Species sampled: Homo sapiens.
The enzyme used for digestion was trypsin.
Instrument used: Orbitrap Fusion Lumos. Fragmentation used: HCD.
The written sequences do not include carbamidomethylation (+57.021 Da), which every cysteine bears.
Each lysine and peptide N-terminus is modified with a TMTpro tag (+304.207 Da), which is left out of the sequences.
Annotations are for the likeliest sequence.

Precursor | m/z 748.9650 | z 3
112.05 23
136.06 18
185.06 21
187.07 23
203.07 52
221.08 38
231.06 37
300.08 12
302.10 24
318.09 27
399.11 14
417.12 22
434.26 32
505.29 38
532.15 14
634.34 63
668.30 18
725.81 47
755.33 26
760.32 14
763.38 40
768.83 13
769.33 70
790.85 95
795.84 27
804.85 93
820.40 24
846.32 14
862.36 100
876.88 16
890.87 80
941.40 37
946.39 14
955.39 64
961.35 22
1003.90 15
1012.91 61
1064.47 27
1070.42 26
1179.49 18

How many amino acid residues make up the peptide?
Number of residues: 18.

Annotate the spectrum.
y2: 221.08
b1: 434.26
b2: 505.29
b3: 634.34
b4: 763.38
b5: 820.40
b7: 1064.47
b8: 1179.49
b9²⁺: 668.30
b10²⁺: 725.81
b11²⁺: 769.33
b12²⁺: 804.85
b13²⁺: 862.36
b14²⁺: 890.87
b15²⁺: 955.39
b16²⁺: 1012.91
b17²⁺: 1070.42
y2-H2O: 203.07
y3-H2O: 318.09
b11-H2O²⁺: 760.32
b12-H2O²⁺: 795.84
b15-H2O²⁺: 946.39
b16-H2O²⁺: 1003.90
EG internal: 187.07
DD internal: 231.06
GED internal: 302.10
GEDD internal: 417.12

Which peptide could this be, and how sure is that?
EAEEGEDDRDSAN(deam)GEDDS, 0.99